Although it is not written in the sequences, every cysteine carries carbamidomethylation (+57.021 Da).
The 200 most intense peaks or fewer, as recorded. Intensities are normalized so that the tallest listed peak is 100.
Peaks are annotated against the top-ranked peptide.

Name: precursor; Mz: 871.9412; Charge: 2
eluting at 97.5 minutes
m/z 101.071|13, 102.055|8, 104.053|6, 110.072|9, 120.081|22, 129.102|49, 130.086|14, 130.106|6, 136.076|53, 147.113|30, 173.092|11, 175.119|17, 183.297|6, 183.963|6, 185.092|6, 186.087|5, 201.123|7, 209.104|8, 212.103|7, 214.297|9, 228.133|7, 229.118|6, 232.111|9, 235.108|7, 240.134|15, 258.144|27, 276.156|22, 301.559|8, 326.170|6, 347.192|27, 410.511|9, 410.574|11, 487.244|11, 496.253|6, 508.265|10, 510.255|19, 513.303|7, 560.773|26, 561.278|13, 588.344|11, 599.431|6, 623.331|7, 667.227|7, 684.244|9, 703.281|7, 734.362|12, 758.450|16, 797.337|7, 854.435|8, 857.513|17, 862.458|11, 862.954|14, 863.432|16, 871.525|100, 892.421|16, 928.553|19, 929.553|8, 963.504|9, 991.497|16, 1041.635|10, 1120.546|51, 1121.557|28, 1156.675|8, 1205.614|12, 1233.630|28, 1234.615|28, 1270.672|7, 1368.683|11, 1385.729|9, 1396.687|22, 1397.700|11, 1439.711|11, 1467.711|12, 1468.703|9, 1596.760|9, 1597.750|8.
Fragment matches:
102.055,immonium E
120.081,immonium F
129.102,y1-H2O
130.086,y1-NH3
130.106,y1-H2O M+1
136.076,immonium Y
147.113,y1
201.123,int. TV
229.118,int. VE
235.108,int. YA
258.144,y2-H2O
276.156,y2
347.192,y3
487.244,b9-H2O^2
496.253,b9^2
508.265,b4
510.255,y4
560.773,b10^2
561.278,b10^2 M+1
623.331,y5
734.362,b6
863.432,parent-NH3^2
892.421,b8
963.504,a9
991.497,b9
1120.546,b10
1121.557,b10 M+1
1233.630,b11
1396.687,b12
1397.700,b12 M+1
1439.711,y13
1467.711,b13
1468.703,b13 M+1
1596.760,b14
1597.750,b14 M+1
Peptide candidates:
* RFGFPEGTVELYAEK - 0.99
Modifications: none
Formula: C81H119N19O24
Monoisotopic mass: 1741.8675 Da
Mass error: +0.2 ppm
Intensity explained: 56%
Precursor neutral mass: 1741.868 Da

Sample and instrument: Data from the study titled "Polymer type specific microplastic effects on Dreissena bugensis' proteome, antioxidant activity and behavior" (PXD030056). Sampled organism(s): Dreissena rostriformis bugensis. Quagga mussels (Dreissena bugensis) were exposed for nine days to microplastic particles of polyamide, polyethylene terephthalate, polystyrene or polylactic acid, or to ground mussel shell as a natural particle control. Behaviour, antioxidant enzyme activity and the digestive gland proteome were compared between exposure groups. Sample details: material: digestive gland. Cleaved with trypsin. What were the spectra measured on? Q Exactive HF-X.